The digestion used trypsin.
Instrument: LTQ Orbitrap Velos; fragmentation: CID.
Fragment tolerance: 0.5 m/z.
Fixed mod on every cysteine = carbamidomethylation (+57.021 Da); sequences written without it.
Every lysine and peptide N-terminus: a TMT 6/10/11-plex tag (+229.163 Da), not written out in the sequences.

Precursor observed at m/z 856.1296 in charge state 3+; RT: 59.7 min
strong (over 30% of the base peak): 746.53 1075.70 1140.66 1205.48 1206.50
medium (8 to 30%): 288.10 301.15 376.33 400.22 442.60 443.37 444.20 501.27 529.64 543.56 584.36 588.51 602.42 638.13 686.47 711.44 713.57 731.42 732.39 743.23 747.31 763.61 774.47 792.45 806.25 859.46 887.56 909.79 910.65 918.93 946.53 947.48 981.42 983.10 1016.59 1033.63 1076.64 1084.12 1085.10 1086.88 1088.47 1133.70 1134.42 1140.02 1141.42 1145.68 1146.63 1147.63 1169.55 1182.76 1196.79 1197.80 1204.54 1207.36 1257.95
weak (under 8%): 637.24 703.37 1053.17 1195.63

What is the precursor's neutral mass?
M = (m/z − 1.00728) × 3 = 2565.367 Da.

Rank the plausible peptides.
AVTTEQSEAFQEELKELR
Match probability: 99%

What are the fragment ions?
288.10 y2, 774.47 y4, 887.56 y5, 1016.59 y6, 1145.68 y7, 637.24 y8++, 746.53 y10++, 918.93 y13++, 983.10 y14++, 1033.63 y15++, 1084.12 y16++, 1133.70 y17++, 301.15 b1, 400.22 b2, 501.27 b3, 602.42 b4, 731.42 b5, 859.46 b6, 946.53 b7, 1146.63 b9, 1075.70 b15++, 1140.02 b16++, 1196.79 b17++, 584.36 b4-H2O, 703.37 a5, 732.39 b5 isotope, 1147.63 b9 isotope

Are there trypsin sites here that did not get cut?
1: after K15.

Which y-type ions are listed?
y2, y4, y5, y6, y7, y8, y10, y13, y14, y15, y16 and y17.

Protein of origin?
AAA+ ATPase domain-containing protein (PECAL_4P26260, A0A8J2SXJ0), residues 1213 to 1230 (not unique: other genes encoding it, 1).

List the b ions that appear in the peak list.
b1, b2, b3, b4, b5, b6, b7, b9, b15, b16 and b17.